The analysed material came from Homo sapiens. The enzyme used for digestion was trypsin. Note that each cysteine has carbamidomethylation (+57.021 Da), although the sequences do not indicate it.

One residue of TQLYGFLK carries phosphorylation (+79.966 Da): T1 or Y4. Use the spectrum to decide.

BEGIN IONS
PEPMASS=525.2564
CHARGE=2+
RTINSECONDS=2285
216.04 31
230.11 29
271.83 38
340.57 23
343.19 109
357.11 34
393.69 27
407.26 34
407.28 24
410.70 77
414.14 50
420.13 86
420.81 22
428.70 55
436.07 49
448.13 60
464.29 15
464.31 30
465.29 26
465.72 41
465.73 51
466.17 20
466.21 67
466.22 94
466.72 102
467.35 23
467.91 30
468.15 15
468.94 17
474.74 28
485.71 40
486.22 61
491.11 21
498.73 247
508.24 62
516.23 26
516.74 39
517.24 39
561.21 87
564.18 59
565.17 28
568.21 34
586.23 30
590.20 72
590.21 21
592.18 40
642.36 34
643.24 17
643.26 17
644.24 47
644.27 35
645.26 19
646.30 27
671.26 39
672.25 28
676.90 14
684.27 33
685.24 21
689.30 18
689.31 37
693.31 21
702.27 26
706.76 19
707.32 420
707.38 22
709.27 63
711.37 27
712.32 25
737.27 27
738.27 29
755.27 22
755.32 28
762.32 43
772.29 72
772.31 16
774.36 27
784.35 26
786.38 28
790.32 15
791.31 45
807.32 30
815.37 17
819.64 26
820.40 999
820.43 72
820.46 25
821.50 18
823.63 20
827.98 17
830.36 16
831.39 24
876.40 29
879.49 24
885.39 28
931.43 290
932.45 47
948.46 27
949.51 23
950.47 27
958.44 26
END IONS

It is Y4, and not T1, that fits b3 at 343.19, y5 at 707.32 and y6 at 820.40. Modification site Y4, peptide TQLY[Phospho]GFLK.

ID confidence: almost certain
Annotation: b2 = 230.11; b3 = 343.19; y3 = 407.26; y6^2 = 410.70; int. LY[Phospho]G = 414.14; int. Y[Phospho]GF = 448.13; y4 = 464.29; y7-NH3^2 = 466.22; y7^2 = 474.74; precursor-NH3^2 = 516.74; precursor-NH3^2+i = 517.24; int. LY[Phospho]GF = 561.21; b4-H2O = 568.21; b4 = 586.23; b5 = 643.24; y5 = 707.32; b6-H2O = 772.31; b6 = 790.32; y6 = 820.40; b7-H2O = 885.39; y7-NH3 = 931.43; y7 = 948.46